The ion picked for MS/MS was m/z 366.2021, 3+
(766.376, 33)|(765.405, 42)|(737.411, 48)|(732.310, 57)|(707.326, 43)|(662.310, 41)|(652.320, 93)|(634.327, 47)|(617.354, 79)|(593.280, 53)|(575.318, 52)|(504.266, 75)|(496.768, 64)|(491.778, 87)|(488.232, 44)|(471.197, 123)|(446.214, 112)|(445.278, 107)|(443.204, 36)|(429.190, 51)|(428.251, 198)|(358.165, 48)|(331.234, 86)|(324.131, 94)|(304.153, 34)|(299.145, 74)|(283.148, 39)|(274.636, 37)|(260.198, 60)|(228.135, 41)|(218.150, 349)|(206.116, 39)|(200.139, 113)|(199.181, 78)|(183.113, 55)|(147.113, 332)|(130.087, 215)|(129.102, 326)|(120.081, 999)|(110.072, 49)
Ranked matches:
- NSRFFNIAK | 99%
Intensity explained: 66%
From protein: Neurofascin (Nfasc, Q810U3)
Protein's organism: Mus musculus
Measured neutral mass: 1095.584 Da
Order not shown by the fragments: S2-F5
Annotated peaks: 120.081 (F immonium), 129.102 (y1-H2O), 130.087 (y1-NH3), 147.113 (y1), 200.139 (y2-H2O), 218.150 (y2), 228.135 (internal-NI), 331.234 (y3), 428.251 (y4-NH3), 445.278 (y4), 491.778 (y8^2), 575.318 (y5-NH3), 652.320 (b5)

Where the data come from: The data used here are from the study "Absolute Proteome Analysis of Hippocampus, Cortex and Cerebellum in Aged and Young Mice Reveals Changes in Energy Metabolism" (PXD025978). The biological material was derived from Mus musculus. Experimental condition: strain: C57BL/10J; extract: SDS lysate, MED FASP LysC and trypsin digest. Enzyme: trypsin. The measurements used Q Exactive HF as the mass spectrometer and HCD for fragmentation.